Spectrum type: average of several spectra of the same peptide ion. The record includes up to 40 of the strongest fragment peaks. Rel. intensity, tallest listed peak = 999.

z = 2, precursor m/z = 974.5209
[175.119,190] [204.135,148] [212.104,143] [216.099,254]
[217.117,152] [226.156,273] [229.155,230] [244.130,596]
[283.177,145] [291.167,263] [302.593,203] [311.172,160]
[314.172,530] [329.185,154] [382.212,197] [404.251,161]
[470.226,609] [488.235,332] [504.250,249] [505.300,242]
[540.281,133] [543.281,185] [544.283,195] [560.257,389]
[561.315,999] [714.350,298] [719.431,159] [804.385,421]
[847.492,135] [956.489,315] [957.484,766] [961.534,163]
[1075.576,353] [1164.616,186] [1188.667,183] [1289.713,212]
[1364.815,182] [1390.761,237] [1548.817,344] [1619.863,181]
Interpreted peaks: y(11) at 1075.576 | y(16) at 1548.817 | y(3) at 291.167 | b(3) at 216.099 | y(5) at 505.300 | y(14) at 1390.761 | y(13) at 1289.713 | b(5)-H2O at 382.212 | y(12) at 1188.667 | y(17) at 1619.863 | y(10) at 961.534 | y(4) at 404.251 | b(4)-H2O at 311.172 | y(7) at 719.431 | b(4) at 329.185 | y(2) at 204.135 | y(9) at 847.492 | b(7)-H2O at 540.281
Suggested sequence: GGTLAGTTTLNNGATLTLSGK
Probability: 0.99
Alternative assignments: none
Mods: none; Formula: C81H142N24O31; Bonds covered: 14 of 20

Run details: The biological material was derived from Escherichia coli. Precursors were fragmented using HCD.